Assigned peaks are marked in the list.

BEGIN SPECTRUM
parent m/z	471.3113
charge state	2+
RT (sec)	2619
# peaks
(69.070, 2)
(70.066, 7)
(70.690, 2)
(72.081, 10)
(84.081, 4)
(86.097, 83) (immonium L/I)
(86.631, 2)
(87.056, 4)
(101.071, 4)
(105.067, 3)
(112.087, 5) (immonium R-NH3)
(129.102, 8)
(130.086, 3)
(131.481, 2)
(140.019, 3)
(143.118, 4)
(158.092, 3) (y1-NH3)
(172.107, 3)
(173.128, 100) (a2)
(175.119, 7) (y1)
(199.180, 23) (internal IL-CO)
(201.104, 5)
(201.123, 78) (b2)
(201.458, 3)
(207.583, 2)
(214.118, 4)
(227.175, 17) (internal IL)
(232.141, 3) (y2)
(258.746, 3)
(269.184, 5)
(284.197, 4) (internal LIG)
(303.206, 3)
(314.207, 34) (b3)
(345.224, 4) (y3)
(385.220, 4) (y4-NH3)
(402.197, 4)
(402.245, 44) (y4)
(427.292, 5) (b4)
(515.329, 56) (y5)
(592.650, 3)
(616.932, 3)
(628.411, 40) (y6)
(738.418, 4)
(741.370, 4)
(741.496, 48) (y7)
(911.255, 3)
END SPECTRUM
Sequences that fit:
* SILLIGLGR (99%)
Modifications: none; Formula: C43H80N12O11; Cleavages seen: 7 of 8; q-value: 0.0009; Protein: TrkA N-terminal domain protein (HMP0721_1818, E6MII3); Protein's organism: Pseudoramibacter alactolyticus; Precursor neutral mass: 940.608 Da; Residues whose order the peaks leave open: S1-I2

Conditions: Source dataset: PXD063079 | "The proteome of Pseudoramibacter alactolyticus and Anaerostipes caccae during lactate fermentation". The study's record names Anaerostipes caccae and Pseudoramibacter alactolyticus. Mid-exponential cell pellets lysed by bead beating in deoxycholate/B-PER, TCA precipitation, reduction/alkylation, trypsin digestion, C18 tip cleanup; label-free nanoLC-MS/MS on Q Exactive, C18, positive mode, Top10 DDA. Sample conditions: material: cells; time: mid-exponential phase. The digestion used trypsin. Spectra were recorded on Q Exactive using HCD fragmentation.